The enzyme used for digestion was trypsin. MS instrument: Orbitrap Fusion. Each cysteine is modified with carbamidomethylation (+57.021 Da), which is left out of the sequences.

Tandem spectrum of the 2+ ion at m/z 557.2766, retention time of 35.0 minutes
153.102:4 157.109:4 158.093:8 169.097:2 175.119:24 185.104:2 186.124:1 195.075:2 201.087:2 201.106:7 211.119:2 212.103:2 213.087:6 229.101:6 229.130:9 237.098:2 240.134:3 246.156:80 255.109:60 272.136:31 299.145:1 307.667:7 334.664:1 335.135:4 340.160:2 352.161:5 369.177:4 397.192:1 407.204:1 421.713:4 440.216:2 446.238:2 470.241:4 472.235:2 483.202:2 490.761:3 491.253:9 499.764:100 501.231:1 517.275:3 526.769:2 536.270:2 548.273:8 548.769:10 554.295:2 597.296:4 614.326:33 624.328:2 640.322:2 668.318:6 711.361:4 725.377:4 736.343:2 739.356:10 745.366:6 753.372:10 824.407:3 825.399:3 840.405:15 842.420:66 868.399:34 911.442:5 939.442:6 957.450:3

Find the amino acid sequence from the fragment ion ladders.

With m/z 557.2766 and charge 2+, the precursor has a neutral mass of 1112.539 Da.

For the y series, read from the C-terminus and start from water plus a proton (19.018):
y1 175.119: +156.101 = R
y2 246.156: +71.037 = A
y4 446.238: +200.082 = a gap, perhaps A + E
y5 517.275: +71.037 = A
y6 614.326: +97.051 = P
y7 745.366: +131.040 = M
y8 842.420: +97.054 = P
The gap from the last y ion to the whole peptide (MH+) is 271.13, which corresponds to a gap, perhaps D + R

The b ladder begins at 1.007 (a proton) and is read from the N-terminus:
b2 272.136: +271.129 = a gap, perhaps D + R
b(n) 668.318: +396.182 = an open gap
b(n) 739.356: +71.038 = A
b(n) 868.399: +129.043 = E
b(n) 939.442: +71.043 = A
Mass difference, last b ion to MH+ minus H2O: 156.09 = R

These steps get as far as (271.129 Da)PMPAAEAR, leaving the gaps open.

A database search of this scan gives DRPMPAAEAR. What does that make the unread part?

271.129: DR, 271.128 by calculation
Whole peptide: calculated 1112.540 Da, measured 1112.539.

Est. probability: 99%
What each peak is: y1 = 175.119 | y2 = 246.156 | y4 = 446.238 | y5 = 517.275 | y6 = 614.326 | y6²⁺ = 307.667 | y7 = 745.366 | y8 = 842.420 | y8²⁺ = 421.713 | y9²⁺ = 499.764 | b2 = 272.136 | b5²⁺ = 299.145 | b6 = 668.318 | b6²⁺ = 334.664 | b7 = 739.356 | b8 = 868.399 | b9 = 939.442 | y1-H2O = 157.109 | y1-NH3 = 158.093 | y2-NH3 = 229.130 | y6-NH3 = 597.296 | y8-H2O = 824.407 | y8-NH3 = 825.399 | y9-H2O²⁺ = 490.761 | y9-NH3²⁺ = 491.253 | b2-NH3 = 255.109 | b3-NH3 = 352.161 | b4-NH3 = 483.202 | a6 = 640.322 | a7 = 711.361 | a8 = 840.405 | a9 = 911.442 | precursor-H2O²⁺ = 548.273 | precursor-NH3²⁺ = 548.769 | internal PA = 169.097 | internal AE = 201.087 | internal PM-CO = 201.106 | internal PM = 229.101 | internal PAA = 240.134 | internal PAAE = 369.177 | internal PMPA = 397.192 | internal PAAEA = 440.216